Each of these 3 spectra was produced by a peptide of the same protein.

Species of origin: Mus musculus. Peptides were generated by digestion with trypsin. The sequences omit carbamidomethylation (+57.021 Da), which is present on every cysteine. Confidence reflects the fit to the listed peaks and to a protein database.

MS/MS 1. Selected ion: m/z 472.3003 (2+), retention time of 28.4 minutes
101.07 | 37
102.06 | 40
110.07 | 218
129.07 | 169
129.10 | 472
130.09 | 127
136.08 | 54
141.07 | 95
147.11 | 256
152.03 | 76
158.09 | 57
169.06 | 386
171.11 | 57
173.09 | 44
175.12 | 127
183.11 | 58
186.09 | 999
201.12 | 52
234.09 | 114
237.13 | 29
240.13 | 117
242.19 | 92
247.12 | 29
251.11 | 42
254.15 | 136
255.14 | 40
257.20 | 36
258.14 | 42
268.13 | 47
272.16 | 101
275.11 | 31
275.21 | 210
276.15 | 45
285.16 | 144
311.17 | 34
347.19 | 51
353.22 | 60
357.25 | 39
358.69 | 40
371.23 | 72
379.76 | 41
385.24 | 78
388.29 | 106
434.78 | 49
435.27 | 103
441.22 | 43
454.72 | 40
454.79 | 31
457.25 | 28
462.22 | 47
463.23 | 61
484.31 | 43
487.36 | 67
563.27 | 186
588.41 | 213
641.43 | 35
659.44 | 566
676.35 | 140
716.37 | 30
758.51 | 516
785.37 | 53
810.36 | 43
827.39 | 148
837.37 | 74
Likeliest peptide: GQVATVIKK [99%]
Peak labels:
101.07 | 37 <immonium Q>
102.06 | 40 <none>
110.07 | 218 <none>
129.07 | 169 <none>
129.10 | 472 <y1-H2O>
130.09 | 127 <y1-NH3>
136.08 | 54 <none>
141.07 | 95 <none>
147.11 | 256 <y1>
152.03 | 76 <none>
158.09 | 57 <a2>
169.06 | 386 <b2-NH3>
171.11 | 57 <int(VA)>
173.09 | 44 <int(AT)>
175.12 | 127 <none>
183.11 | 58 <int(TV-H2O)>
186.09 | 999 <b2>
201.12 | 52 <int(TV)>
234.09 | 114 <none>
237.13 | 29 <none>
240.13 | 117 <none>
242.19 | 92 <int(IK)>
247.12 | 29 <none>
251.11 | 42 <none>
254.15 | 136 <int(VAT-H2O)>
255.14 | 40 <none>
257.20 | 36 <y2-H2O>
258.14 | 42 <none>
268.13 | 47 <b3-NH3>
272.16 | 101 <int(VAT)>
275.11 | 31 <none>
275.21 | 210 <y2>
276.15 | 45 <none>
285.16 | 144 <b3>
311.17 | 34 <none>
347.19 | 51 <none>
353.22 | 60 <none>
357.25 | 39 <none>
358.69 | 40 <none>
371.23 | 72 <int(VATV)>
379.76 | 41 <y7^2+>
385.24 | 78 <int(ATVI)>
388.29 | 106 <y3>
434.78 | 49 <y8-H2O^2+>
435.27 | 103 <y8-NH3^2+>
441.22 | 43 <none>
454.72 | 40 <none>
454.79 | 31 <none>
457.25 | 28 <none>
462.22 | 47 <none>
463.23 | 61 <none>
484.31 | 43 <none>
487.36 | 67 <y4>
563.27 | 186 <none>
588.41 | 213 <y5>
641.43 | 35 <y6-H2O>
659.44 | 566 <y6>
676.35 | 140 <none>
716.37 | 30 <none>
758.51 | 516 <y7>
785.37 | 53 <none>
810.36 | 43 <none>
827.39 | 148 <none>
837.37 | 74 <none>

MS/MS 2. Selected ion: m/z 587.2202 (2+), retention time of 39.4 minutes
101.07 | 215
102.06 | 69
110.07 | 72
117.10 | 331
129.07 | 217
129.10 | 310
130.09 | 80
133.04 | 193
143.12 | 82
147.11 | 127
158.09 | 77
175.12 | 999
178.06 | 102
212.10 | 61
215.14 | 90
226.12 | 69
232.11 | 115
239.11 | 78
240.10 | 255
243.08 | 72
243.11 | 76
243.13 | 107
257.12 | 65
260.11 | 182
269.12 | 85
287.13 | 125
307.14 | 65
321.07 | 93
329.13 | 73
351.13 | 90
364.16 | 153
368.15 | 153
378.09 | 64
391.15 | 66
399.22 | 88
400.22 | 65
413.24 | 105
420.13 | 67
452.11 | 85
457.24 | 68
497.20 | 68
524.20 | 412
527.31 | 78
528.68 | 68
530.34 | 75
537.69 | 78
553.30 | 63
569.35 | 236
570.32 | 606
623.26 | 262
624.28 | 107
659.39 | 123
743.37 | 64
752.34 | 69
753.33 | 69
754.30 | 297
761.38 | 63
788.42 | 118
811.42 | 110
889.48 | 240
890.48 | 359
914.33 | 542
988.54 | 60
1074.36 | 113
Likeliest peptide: VCCMVCGCK [99%]
Peak labels:
101.07 | 215 <none>
102.06 | 69 <none>
110.07 | 72 <none>
117.10 | 331 <none>
129.07 | 217 <none>
129.10 | 310 <y1-H2O>
130.09 | 80 <y1-NH3>
133.04 | 193 <immonium C(cam)>
143.12 | 82 <none>
147.11 | 127 <y1>
158.09 | 77 <none>
175.12 | 999 <none>
178.06 | 102 <none>
212.10 | 61 <none>
215.14 | 90 <none>
226.12 | 69 <none>
232.11 | 115 <a2>
239.11 | 78 <none>
240.10 | 255 <none>
243.08 | 72 <none>
243.11 | 76 <none>
243.13 | 107 <none>
257.12 | 65 <none>
260.11 | 182 <b2>
269.12 | 85 <none>
287.13 | 125 <none>
307.14 | 65 <y2>
321.07 | 93 <none>
329.13 | 73 <none>
351.13 | 90 <none>
364.16 | 153 <y3>
368.15 | 153 <none>
378.09 | 64 <int(CGC)>
391.15 | 66 <int(CMV)>
399.22 | 88 <none>
400.22 | 65 <none>
413.24 | 105 <none>
420.13 | 67 <b3>
452.11 | 85 <int(CCM)>
457.24 | 68 <none>
497.20 | 68 <none>
524.20 | 412 <y4>
527.31 | 78 <none>
528.68 | 68 <none>
530.34 | 75 <none>
537.69 | 78 <y8^2+>
553.30 | 63 <none>
569.35 | 236 <none>
570.32 | 606 <none>
623.26 | 262 <y5>
624.28 | 107 <none>
659.39 | 123 <none>
743.37 | 64 <none>
752.34 | 69 <none>
753.33 | 69 <none>
754.30 | 297 <y6>
761.38 | 63 <none>
788.42 | 118 <none>
811.42 | 110 <none>
889.48 | 240 <none>
890.48 | 359 <none>
914.33 | 542 <y7>
988.54 | 60 <none>
1074.36 | 113 <y8>
Likely co-fragmented peptide: QQQEQQVTEENLRK (3+, m/z 586.63): b2 257.12, y4 530.34, y5 659.39, y6 788.42, y7 889.48, y8 988.54

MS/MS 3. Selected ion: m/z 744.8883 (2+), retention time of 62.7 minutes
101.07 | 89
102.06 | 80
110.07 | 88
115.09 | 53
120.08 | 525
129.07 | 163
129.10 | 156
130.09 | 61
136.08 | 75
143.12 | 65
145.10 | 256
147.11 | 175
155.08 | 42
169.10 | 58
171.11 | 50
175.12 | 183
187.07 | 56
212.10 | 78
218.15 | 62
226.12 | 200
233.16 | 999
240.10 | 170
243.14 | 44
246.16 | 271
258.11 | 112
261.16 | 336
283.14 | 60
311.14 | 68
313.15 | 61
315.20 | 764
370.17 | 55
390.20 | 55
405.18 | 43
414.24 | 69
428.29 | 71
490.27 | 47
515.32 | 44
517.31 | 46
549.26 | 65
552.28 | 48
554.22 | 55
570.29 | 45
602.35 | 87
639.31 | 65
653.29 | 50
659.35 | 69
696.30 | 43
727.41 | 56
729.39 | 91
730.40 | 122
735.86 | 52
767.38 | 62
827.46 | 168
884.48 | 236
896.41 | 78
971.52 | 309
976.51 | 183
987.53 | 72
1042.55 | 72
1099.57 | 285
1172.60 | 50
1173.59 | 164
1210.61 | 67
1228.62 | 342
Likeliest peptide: FIEGASGPQSSIPAK [99%]
Peak labels:
101.07 | 89 <immonium Q>
102.06 | 80 <immonium E>
110.07 | 88 <none>
115.09 | 53 <none>
120.08 | 525 <immonium F>
129.07 | 163 <int(GA)>
129.10 | 156 <y1-H2O>
130.09 | 61 <y1-NH3>
136.08 | 75 <none>
143.12 | 65 <none>
145.10 | 256 <none>
147.11 | 175 <y1>
155.08 | 42 <int(GP)>
169.10 | 58 <int(PA)>
171.11 | 50 <none>
175.12 | 183 <none>
187.07 | 56 <int(EG)>
212.10 | 78 <none>
218.15 | 62 <y2>
226.12 | 200 <int(PQ)>
233.16 | 999 <a2>
240.10 | 170 <int(EGA-H2O)>
243.14 | 44 <int(IE)>
246.16 | 271 <none>
258.11 | 112 <int(EGA)>
261.16 | 336 <b2>
283.14 | 60 <int(GPQ)>
311.14 | 68 <none>
313.15 | 61 <int(PQS)>
315.20 | 764 <y3>
370.17 | 55 <int(SGPQ)>
390.20 | 55 <b3>
405.18 | 43 <none>
414.24 | 69 <y8^2+>
428.29 | 71 <y4>
490.27 | 47 <none>
515.32 | 44 <y5>
517.31 | 46 <none>
549.26 | 65 <none>
552.28 | 48 <none>
554.22 | 55 <none>
570.29 | 45 <none>
602.35 | 87 <y6>
639.31 | 65 <none>
653.29 | 50 <none>
659.35 | 69 <none>
696.30 | 43 <none>
727.41 | 56 <none>
729.39 | 91 <none>
730.40 | 122 <none>
735.86 | 52 <none>
767.38 | 62 <none>
827.46 | 168 <y8>
884.48 | 236 <y9>
896.41 | 78 <none>
971.52 | 309 <y10>
976.51 | 183 <none>
987.53 | 72 <none>
1042.55 | 72 <y11>
1099.57 | 285 <y12>
1172.60 | 50 <none>
1173.59 | 164 <none>
1210.61 | 67 <y13-H2O>
1228.62 | 342 <y13>

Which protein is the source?
Sodium-dependent phosphate transport protein 2B (Slc34a2, Q9DBP0).

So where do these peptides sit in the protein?
FIEGASGPQSSIPAK (17-31), GQVATVIKK (393-401), VCCMVCGCK (628-636).

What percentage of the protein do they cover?
Of the 697 residues in the protein, the peptides cover 33, or 5%.